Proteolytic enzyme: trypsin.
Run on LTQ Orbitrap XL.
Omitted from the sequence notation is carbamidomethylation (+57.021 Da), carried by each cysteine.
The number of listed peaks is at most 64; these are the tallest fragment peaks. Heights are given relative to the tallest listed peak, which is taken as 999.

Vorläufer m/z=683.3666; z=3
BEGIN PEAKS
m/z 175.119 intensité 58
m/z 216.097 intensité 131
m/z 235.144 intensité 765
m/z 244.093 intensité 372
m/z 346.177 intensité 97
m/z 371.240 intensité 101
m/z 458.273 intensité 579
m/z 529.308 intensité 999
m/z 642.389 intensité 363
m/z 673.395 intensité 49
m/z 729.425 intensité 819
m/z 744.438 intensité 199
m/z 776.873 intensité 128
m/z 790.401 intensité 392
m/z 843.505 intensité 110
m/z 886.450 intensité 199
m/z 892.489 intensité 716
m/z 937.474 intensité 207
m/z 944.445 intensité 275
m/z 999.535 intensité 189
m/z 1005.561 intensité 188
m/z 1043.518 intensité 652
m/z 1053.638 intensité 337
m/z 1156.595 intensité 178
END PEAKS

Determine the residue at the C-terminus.
That is arginine (R).

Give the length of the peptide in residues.
It contains 19 residues.

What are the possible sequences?
#1 NEMGGKVDLVIYSLASPVR	99%

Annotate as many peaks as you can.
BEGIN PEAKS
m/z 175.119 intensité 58 [y1]
m/z 216.097 intensité 131 [a2]
m/z 235.144 intensité 765 [unassigned]
m/z 244.093 intensité 372 [b2]
m/z 346.177 intensité 97 [unassigned]
m/z 371.240 intensité 101 [y3]
m/z 458.273 intensité 579 [y4]
m/z 529.308 intensité 999 [y5]
m/z 642.389 intensité 363 [y6]
m/z 673.395 intensité 49 [unassigned]
m/z 729.425 intensité 819 [y7]
m/z 744.438 intensité 199 [unassigned]
m/z 776.873 intensité 128 [unassigned]
m/z 790.401 intensité 392 [unassigned]
m/z 843.505 intensité 110 [unassigned]
m/z 886.450 intensité 199 [unassigned]
m/z 892.489 intensité 716 [y8]
m/z 937.474 intensité 207 [unassigned]
m/z 944.445 intensité 275 [b9]
m/z 999.535 intensité 189 [unassigned]
m/z 1005.561 intensité 188 [unassigned]
m/z 1043.518 intensité 652 [b10]
m/z 1053.638 intensité 337 [unassigned]
m/z 1156.595 intensité 178 [b11]
END PEAKS

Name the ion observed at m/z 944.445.
m/z 944.445 is due to b9, that is, the first 9 residues (NEMGGKVDL), charge 1+.

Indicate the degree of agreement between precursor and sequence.
From the calculated m/z, 683.3663, an error of +0.4 ppm follows.

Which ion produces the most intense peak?
What appears at m/z 529.308 is y5, namely the last 5 residues (ASPVR), charge 1+.

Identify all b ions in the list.
b2, b9, b10 and b11.